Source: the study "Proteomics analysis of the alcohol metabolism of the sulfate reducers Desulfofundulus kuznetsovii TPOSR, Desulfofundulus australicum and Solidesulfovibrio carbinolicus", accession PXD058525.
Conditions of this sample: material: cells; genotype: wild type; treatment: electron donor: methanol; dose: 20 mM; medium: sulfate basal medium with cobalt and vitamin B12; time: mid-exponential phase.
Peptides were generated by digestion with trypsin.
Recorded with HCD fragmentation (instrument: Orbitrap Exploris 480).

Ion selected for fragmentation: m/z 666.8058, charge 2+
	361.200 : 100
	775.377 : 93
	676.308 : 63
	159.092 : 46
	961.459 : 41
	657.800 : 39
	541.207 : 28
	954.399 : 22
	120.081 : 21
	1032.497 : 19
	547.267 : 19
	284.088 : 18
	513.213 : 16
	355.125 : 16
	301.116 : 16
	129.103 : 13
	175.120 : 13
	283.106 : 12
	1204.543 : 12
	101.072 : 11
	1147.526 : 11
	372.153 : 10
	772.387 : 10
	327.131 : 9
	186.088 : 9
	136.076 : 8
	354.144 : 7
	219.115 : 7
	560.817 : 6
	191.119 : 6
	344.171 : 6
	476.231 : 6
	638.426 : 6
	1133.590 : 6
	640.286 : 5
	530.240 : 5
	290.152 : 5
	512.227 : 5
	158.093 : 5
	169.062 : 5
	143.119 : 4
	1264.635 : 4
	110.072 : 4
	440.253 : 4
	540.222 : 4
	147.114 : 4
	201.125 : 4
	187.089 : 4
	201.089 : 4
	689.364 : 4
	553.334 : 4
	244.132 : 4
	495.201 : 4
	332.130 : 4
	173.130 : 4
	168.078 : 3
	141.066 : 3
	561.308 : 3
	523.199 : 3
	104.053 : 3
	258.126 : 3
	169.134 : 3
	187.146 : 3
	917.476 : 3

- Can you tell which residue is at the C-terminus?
  Arginine, R.

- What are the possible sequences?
  1) QGDAWVEADWR	99%

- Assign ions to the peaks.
  361.200 = y2, 775.377 = y6, 676.308 = y5, 159.092 = imm. W, 961.459 = y7, 657.800 = precursor-H2O^2, 541.207 = b5-NH3, 954.399 = b9-H2O, 1032.497 = y8, 547.267 = y4, 284.088 = b3-NH3, 355.125 = b4-NH3, 301.116 = b3, 175.120 = y1, 283.106 = b3-H2O, 1204.543 = y10, 101.072 = a1, 1147.526 = y9, 372.153 = b4, 186.088 = b2, 354.144 = b4-H2O, 344.171 = y2-NH3, 476.231 = y3, 530.240 = y4-NH3, 158.093 = a2, 169.062 = b2-NH3, 540.222 = b5-H2O, 201.089 = internal EA, 168.078 = b2-H2O, 258.126 = internal AW